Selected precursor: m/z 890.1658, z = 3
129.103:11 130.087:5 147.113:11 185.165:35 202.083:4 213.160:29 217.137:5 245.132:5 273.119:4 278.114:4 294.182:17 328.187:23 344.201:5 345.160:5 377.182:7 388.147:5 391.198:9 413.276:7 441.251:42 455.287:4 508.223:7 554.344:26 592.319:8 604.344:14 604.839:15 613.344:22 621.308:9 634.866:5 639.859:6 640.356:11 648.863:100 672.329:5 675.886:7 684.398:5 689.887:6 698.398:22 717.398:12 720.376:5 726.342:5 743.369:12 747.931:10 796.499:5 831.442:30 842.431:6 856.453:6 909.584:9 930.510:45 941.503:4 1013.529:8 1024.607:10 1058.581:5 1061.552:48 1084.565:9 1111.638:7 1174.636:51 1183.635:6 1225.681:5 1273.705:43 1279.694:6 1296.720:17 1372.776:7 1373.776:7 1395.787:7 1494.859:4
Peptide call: IVDLLKNLDSNAVVIMVNYIFFK
Confidence: confident
Molecular formula: C126H202N28O33S
Theoretical neutral mass: 2667.4710 Da
Error: +1.7 ppm
Bond coverage: 17 of 22
Source protein: Plasma serine protease inhibitor (SERPINA5, P05154)
Protein positions: 184-206
Organism: Homo sapiens
Residues whose order the peaks leave open: I1-V2, L4-N7, Y19-I20
Identified fragments:
mz,ion
147.113,y1
294.182,y2
441.251,y3
717.398,y5
831.442,y6
930.510,y7
1061.552,y8
1174.636,y9
1273.705,y10
1372.776,y11
213.160,b2
328.187,b3
796.499,b7
909.584,b8
1024.607,b9
1111.638,b10
1225.681,b11
613.344,b11++
1296.720,b12
648.863,b12++
1395.787,b13
698.398,b13++
1494.859,b14
747.931,b14++
129.103,y1-H2O
130.087,y1-NH3
604.344,b11-H2O++
1279.694,b12-NH3
639.859,b12-H2O++
640.356,b12-NH3++
689.887,b13-NH3++
185.165,a2
202.083,int SN
217.137,int IM-CO
245.132,int IM
273.119,int SNA
278.114,int NY
344.201,int VIM
345.160,int MVN
377.182,int VNY
388.147,int DSNA
391.198,int NYI
508.223,int MVNY
1373.776,y11 iso1

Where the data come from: This sample is of Homo sapiens origin. Proteins were cut into peptides with trypsin. Fragmentation type: HCD.